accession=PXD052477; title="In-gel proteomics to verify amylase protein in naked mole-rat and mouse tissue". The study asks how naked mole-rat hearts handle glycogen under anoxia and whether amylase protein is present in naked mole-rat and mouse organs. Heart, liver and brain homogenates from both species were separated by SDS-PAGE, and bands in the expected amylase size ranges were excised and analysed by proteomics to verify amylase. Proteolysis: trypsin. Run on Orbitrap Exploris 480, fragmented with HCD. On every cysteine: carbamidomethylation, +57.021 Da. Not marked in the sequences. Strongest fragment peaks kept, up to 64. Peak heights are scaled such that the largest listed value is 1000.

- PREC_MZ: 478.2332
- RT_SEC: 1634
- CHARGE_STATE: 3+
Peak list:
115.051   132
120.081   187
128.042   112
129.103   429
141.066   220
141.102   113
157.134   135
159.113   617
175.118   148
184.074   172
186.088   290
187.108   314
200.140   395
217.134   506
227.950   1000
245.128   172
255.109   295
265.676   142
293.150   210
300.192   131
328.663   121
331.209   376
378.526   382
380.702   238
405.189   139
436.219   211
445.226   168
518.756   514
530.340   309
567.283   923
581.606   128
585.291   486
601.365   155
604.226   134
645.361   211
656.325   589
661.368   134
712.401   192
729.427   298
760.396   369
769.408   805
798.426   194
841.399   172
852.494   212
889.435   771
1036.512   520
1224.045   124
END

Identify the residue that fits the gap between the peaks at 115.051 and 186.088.
The match is alanine (A): gap 71.037, residue mass 71.037.

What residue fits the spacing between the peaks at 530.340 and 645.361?
The separation is 115.021, consistent with aspartate (D) at residue mass 115.027.

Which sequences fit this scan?
GGANPFEDDAKGVR
Probability: 99%

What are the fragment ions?
115.051 b2 | 120.081 immonium F | 175.118 y1 | 186.088 b3 | 265.676 y5++ | 331.209 y3 | 380.702 y7++ | 436.219 y8-H2O++ | 445.226 y8++ | 518.756 y9++ | 530.340 y5 | 567.283 y10++ | 604.226 internal PFEDD | 645.361 y6 | 760.396 y7 | 889.435 y8 | 1036.512 y9

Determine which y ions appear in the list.
y1, y3, y5, y6, y7, y8, y9 and y10.

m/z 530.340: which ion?
The m/z 530.340 peak is y5, meaning the last 5 residues (AKGVR), charge 1+.

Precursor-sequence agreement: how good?
Using the theoretical m/z of 478.2320, one obtains an error of +2.4 ppm.

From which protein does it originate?
Protein kinase C and casein kinase substrate in neurons protein 1 (Pacsin1, Q61644, Mus musculus), residues 373 to 386 (other genes whose proteins hold it: 1).